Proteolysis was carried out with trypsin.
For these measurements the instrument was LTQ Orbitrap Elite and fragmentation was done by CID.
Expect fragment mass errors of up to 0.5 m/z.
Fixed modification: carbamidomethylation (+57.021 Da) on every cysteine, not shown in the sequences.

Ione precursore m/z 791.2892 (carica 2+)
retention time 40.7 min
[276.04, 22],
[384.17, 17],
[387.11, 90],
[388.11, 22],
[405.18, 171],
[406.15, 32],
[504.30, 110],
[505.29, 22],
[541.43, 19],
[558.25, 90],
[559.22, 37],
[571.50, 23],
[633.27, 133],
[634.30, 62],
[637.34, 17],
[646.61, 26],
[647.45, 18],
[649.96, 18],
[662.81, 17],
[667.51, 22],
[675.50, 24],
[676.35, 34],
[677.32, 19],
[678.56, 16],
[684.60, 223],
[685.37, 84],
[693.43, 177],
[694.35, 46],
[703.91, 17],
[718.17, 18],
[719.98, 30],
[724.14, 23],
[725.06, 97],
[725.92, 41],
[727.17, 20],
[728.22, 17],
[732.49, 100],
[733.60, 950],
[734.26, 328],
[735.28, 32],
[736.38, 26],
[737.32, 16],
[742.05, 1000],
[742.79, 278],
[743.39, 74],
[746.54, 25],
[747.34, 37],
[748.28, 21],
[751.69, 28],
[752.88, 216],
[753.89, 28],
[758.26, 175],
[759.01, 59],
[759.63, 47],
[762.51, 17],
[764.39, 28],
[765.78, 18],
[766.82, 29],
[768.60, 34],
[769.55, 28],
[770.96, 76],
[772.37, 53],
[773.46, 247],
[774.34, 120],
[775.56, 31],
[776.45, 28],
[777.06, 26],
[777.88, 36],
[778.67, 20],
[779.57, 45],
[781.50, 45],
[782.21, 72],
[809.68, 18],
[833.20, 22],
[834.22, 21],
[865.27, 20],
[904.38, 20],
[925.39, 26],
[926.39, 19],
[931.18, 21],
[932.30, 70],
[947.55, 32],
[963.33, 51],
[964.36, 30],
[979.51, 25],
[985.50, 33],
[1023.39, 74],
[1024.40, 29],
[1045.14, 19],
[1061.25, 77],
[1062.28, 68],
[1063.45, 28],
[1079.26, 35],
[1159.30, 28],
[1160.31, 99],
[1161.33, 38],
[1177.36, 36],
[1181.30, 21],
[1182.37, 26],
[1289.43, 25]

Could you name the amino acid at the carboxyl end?
K = lysine.

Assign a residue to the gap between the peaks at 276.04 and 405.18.
A difference of 129.14 is observed; it matches glutamate (E), residue mass 129.04.

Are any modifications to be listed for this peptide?
Yes: phosphorylation on S5 and phosphorylation on S6.

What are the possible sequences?
QSNAS[Phospho]S[Phospho]DVEVEEK 95%

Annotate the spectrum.
276.04 → y2
387.11 → y3-18
405.18 → y3
406.15 → y3 13C
504.30 → y4
505.29 → y4 13C
633.27 → y5
634.30 → y5 13C
637.34 → b6-98
732.49 → y6
742.05 → precursor-98^2
833.20 → b7-17
931.18 → b8-18
932.30 → b8-17
1061.25 → b9-17
1159.30 → b10-18
1160.31 → b10-17
1161.33 → b10-17 13C
1177.36 → b10
1181.30 → y9
1289.43 → b11-17

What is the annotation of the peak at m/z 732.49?
Assignment for m/z 732.49: y6, i.e. the last 6 residues (VEVEEK), charge 1+.

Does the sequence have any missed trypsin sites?
Zero.

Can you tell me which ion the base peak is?
m/z 742.05 = precursor-98^2; the whole peptide after loss of phosphoric acid.